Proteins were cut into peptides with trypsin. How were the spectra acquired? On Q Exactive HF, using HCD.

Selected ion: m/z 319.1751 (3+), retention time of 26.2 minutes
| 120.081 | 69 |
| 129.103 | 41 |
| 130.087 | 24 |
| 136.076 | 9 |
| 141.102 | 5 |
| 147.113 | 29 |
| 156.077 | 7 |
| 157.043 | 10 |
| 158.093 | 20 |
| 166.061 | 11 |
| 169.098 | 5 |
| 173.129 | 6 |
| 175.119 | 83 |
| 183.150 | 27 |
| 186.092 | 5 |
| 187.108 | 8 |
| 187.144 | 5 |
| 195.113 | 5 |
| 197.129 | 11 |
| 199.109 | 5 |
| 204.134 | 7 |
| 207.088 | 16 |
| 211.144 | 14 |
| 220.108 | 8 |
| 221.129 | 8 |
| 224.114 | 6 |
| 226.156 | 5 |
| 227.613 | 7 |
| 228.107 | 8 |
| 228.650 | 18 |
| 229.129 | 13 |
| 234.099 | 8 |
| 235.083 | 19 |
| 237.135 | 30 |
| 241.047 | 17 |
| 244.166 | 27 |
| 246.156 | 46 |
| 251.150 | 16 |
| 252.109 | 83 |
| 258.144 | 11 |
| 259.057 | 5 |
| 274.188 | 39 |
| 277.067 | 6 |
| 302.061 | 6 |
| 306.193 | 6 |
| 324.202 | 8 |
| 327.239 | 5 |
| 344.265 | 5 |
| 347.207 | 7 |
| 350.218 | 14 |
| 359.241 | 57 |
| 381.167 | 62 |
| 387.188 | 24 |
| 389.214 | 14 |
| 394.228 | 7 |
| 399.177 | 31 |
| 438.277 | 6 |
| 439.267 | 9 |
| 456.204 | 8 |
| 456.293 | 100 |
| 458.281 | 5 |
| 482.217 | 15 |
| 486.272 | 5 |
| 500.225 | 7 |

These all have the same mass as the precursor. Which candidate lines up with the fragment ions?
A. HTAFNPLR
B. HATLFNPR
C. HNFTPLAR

HNFTPLAR, candidate C. For the b and y ions, the match counts are 1 for A, 1 for B and 8 for C.

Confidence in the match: 0.99
Fragment matches: 120.081 = immonium F | 158.093 = y1-17 | 175.119 = y1 | 183.150 = internal PL-28 | 199.109 = internal TP | 211.144 = internal PL | 224.114 = a2 | 228.650 = y4^2+ | 229.129 = y2-17 | 234.099 = b2-18 | 235.083 = b2-17 | 246.156 = y2 | 252.109 = b2 | 359.241 = y3 | 381.167 = b3-18 | 399.177 = b3 | 439.267 = y4-17 | 456.293 = y4 | 482.217 = b4-18 | 500.225 = b4